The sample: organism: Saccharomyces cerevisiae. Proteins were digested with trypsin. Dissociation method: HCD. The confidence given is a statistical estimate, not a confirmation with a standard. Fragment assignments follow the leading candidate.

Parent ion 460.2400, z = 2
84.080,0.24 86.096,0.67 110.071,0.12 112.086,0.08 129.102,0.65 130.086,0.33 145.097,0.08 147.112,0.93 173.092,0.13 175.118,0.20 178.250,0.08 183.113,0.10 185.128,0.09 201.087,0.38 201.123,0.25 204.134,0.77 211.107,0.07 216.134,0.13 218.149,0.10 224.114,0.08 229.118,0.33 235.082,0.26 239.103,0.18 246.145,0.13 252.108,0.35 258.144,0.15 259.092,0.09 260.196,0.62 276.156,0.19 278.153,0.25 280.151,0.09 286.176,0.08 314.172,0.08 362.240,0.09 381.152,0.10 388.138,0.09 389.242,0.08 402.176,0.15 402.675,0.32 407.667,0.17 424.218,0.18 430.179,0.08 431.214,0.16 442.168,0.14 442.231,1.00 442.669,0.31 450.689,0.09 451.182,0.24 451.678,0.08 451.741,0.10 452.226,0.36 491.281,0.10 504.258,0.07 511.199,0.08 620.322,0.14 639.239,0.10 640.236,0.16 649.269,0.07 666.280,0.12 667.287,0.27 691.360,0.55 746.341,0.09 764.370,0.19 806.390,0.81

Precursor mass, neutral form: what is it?
918.465 Da, calculated as (m/z − 1.00728) × 2.

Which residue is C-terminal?
K (lysine).

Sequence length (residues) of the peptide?
8 residues long.

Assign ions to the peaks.
147.112 = y1+, 362.240 = y3+, 491.281 = y4+, 246.145 = y4++, 620.322 = y5+, 691.360 = y6+, 806.390 = y7+, 229.118 = b2+, 129.102 = y1-H2O+, 130.086 = y1-NH3+, 211.107 = b2-H2O+, 201.123 = a2+, 84.080 = immonium K-NH3, 86.096 = immonium L/I

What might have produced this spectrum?
IDAEESKK (99%)

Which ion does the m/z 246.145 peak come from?
The ion at m/z 246.145 is y4++, corresponding to the last 4 residues (ESKK), charge 2+.

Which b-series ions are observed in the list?
b2.